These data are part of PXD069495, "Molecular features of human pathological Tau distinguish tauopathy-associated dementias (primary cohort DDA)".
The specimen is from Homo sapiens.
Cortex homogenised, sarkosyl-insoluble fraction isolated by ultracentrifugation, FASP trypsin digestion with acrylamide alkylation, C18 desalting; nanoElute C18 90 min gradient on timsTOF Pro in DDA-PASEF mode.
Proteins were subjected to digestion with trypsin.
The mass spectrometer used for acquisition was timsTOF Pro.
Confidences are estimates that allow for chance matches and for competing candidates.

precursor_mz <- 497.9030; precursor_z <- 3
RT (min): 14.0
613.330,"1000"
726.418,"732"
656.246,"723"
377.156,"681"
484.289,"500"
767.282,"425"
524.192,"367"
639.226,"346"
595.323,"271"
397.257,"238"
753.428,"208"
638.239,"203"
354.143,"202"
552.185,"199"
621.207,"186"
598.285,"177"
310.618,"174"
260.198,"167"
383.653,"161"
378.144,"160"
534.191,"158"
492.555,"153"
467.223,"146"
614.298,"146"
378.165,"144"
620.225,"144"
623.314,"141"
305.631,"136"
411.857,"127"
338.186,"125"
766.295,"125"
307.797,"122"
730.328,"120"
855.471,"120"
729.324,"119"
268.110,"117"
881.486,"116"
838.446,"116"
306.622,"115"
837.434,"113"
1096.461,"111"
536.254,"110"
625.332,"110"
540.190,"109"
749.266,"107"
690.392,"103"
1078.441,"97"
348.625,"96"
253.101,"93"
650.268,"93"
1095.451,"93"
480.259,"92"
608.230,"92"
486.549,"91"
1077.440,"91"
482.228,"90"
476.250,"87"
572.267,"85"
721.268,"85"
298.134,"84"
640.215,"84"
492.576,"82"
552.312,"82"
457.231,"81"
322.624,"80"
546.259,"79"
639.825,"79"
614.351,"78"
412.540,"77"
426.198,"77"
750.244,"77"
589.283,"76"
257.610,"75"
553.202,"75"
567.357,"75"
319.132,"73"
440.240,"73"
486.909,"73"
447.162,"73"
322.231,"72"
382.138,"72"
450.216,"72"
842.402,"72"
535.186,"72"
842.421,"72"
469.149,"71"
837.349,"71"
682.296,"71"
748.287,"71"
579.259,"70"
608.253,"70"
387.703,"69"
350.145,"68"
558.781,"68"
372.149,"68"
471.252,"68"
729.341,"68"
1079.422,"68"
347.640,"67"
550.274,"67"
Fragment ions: 260.20 [y2]; 397.26 [y3]; 484.29 [y4]; 613.33 [y5]; 726.42 [y6]; 638.24 [b5]; 766.30 [b6]; 383.65 [b6 2+]; 1095.45 [b9]; 595.32 [y5-H2O]; 377.16 [b3-H2O]; 378.14 [b3-NH3]; 552.19 [b4-NH3]; 620.23 [b5-H2O]; 621.21 [b5-NH3]; 310.62 [b5-H2O 2+]; 748.29 [b6-H2O]; 749.27 [b6-NH3]; 1077.44 [b9-H2O]; 1078.44 [b9-NH3]; 608.25 [b10-NH3 2+]; 338.19 [internal SHL]; 354.14 [internal ESH]; 467.22 [internal LESH]; 1096.46 [b9 iso1]
Best hit: QEHC(+71.04)S(-18.01)QLESHLK 80%; else QE(-18.01)HC(+71.04)SQLESHLK 10%
Protein: Early endosome antigen 1 (EEA1, Q15075)